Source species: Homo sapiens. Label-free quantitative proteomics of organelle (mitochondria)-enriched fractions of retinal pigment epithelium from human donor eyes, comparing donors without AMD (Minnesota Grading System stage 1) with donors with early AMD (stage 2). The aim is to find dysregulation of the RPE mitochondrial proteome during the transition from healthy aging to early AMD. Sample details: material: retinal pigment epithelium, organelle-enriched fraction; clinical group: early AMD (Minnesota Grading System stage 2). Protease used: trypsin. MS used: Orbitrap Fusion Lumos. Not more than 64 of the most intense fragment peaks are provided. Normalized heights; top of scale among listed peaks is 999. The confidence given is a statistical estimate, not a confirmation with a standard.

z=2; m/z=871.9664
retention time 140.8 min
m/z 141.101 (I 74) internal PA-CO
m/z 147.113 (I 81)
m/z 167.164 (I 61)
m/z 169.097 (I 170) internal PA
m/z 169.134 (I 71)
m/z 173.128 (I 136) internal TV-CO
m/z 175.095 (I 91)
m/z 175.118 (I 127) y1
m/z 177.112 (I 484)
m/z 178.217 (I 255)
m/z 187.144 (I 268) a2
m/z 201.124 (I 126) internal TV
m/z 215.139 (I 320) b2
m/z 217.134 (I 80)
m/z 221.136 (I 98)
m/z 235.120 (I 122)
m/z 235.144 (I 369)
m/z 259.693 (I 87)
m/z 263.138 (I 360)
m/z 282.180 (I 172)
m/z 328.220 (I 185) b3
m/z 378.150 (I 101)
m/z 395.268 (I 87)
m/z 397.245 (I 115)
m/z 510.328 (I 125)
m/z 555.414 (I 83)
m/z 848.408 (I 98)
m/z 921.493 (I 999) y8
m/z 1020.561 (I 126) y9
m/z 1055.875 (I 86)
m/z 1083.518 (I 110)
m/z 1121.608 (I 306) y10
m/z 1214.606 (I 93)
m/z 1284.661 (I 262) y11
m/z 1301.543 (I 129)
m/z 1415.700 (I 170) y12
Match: TLLMYTVPAVQGFFR
ID confidence: 99%
Modifications: none
Molecular formula: C83H127N19O20S
Precursor error: -2.5 ppm
Explained intensity: 49%
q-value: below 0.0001
Protein match: Serine/threonine-protein kinase mTOR (MTOR, P42345)